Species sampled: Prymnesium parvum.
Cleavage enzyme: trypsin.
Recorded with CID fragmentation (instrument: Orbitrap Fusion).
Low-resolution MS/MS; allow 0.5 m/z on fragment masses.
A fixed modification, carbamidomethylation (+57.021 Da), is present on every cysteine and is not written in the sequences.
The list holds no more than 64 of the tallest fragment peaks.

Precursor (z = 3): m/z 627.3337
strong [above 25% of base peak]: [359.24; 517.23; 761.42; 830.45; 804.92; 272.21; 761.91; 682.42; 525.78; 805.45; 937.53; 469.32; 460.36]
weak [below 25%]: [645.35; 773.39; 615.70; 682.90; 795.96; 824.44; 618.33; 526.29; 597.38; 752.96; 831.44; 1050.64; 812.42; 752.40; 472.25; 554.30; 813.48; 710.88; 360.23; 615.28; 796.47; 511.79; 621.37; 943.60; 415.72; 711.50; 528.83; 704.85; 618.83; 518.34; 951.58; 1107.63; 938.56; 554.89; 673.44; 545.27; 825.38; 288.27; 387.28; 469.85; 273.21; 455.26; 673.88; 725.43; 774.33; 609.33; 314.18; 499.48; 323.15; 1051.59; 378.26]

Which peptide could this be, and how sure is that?
SISHNSVVLLGQQGTSPR
Reliability: high, 99%

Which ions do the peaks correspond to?
y(2) 272.21
y(3) 359.24
y(4) 460.36
y(5) 517.23
y(6) 645.35
y(6)++ 323.15
y(7) 773.39
y(7)++ 387.28
y(8) 830.45
y(8)++ 415.72
y(9) 943.60
y(9)++ 472.25
y(10)++ 528.83
b(3) 288.27
b(7) 725.43
b(8) 824.44
b(9) 937.53
b(9)++ 469.32
b(10) 1050.64
b(10)++ 525.78
b(11) 1107.63
b(11)++ 554.30
b(12)++ 618.33
b(13)++ 682.42
b(14)++ 710.88
b(15)++ 761.42
b(16)++ 804.92
y(8)-H2O 812.42
b(13)-H2O++ 673.44
b(15)-H2O++ 752.40
b(16)-H2O++ 795.96
parent-H2O+++ 621.37
y(3) 13C 360.23
y(5) 13C 518.34
y(7) 13C 774.33
b(8) 13C 825.38
y(8) 13C 831.44
b(9) 13C 938.56
b(10) 13C 1051.59

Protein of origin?
Acetyl-CoA carboxylase (AB1Y20_014521, A0AB34IBJ9), residues 1284 to 1301.

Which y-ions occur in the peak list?
y2, y3, y4, y5, y6, y7, y8, y9 and y10.